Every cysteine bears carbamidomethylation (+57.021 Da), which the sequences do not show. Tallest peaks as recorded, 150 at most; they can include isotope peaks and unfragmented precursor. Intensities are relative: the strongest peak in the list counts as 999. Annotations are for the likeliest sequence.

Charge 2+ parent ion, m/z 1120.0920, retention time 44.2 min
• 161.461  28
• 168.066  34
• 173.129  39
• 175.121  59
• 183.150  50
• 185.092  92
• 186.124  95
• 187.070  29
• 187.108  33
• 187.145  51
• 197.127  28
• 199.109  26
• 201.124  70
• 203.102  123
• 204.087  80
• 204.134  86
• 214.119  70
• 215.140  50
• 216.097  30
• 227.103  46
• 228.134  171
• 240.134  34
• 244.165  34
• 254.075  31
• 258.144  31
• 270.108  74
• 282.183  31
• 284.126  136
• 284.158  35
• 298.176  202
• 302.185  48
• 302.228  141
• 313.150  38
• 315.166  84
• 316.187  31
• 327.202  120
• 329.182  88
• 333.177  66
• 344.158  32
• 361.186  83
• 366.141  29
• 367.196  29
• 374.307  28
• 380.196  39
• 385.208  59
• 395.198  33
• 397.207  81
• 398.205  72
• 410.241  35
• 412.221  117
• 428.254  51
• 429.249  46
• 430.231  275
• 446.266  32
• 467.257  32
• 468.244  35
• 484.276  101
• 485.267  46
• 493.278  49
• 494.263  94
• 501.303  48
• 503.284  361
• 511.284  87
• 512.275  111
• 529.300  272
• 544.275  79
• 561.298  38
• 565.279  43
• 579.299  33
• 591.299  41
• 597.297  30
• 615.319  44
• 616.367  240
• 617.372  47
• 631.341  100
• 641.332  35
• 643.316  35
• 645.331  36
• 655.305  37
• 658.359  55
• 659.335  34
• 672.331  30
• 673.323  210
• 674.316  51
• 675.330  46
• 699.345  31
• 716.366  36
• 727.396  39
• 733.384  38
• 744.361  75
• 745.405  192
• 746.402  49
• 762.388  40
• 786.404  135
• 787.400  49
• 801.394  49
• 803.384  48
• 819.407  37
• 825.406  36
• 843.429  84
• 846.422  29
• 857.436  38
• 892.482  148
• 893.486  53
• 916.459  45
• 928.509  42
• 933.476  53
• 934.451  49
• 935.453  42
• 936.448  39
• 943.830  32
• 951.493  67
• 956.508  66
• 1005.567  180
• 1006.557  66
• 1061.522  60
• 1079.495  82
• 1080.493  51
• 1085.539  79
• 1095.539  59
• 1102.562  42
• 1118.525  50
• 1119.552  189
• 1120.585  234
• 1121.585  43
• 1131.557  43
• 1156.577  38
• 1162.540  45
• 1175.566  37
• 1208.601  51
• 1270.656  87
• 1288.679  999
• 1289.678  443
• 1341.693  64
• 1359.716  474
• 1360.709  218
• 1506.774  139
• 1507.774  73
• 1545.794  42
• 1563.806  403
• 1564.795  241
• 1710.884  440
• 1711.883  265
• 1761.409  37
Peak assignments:
- 185.09: b2-H2O
- 186.12: y2-H2O
- 187.07: int. AD
- 187.11: y2-NH3
- 187.15: int. TL-CO
- 197.13: int. TL-H2O
- 203.10: b2
- 204.13: y2
- 214.12: int. NV
- 215.14: int. TL
- 228.13: int. LN
- 240.13: int. APA
- 284.13: int. PAD
- 298.18: b3-H2O
- 315.17: y3-H2O
- 316.19: b3
- 327.20: int. LNV
- 329.18: int. TLN
- 333.18: y3
- 361.19: int. NVF
- 397.21: int. PADL
- 412.22: b4-H2O
- 428.25: y4-H2O
- 430.23: b4
- 446.27: y4
- 485.27: y5-H2O
- 501.30: a5
- 503.28: y5
- 511.28: b5-H2O
- 512.28: b5-NH3
- 529.30: b5
- 544.28: int. PADLF
- 616.37: y6
- 617.37: y6 13C
- 658.36: b6-H2O
- 659.34: b6-NH3
- 673.32: int. PADLFE
- 716.37: b7-NH3
- 727.40: y7-H2O
- 733.38: b7
- 745.41: y7
- 746.40: y7 13C
- 892.48: y8
- 893.49: y8 13C
- 933.48: b9-H2O
- 951.49: b9
- 1005.57: y9
- 1102.56: b11-NH3
- 1270.66: y12-H2O
- 1288.68: y12
- 1289.68: y12 13C
- 1341.69: y13-H2O
- 1359.72: y13
- 1360.71: y13 13C
- 1506.77: y14
- 1507.77: y14 13C
- 1545.79: y15-H2O
- 1563.81: y15
- 1710.88: y16
- 1711.88: y16 13C
Assignment: TTLNVFGFAPADLFEIGLEGK
Confidence: almost certain
Modified residues: none; Chemical formula: C105H159N23O31; Calculated monoisotopic mass: 2238.1572 Da; Error: +5.5 ppm; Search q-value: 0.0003; Measured neutral mass: 2238.169 Da; Order not fixed by the main ion series: P10-D12, G20-K21

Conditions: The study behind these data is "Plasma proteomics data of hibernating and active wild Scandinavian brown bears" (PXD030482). Source species: Ursus arctos arctos. Conditions of this sample: material: blood plasma (EDTA); extract: 50K MWCO filter permeate. Digestion: trypsin. Setup: Q Exactive HF, HCD.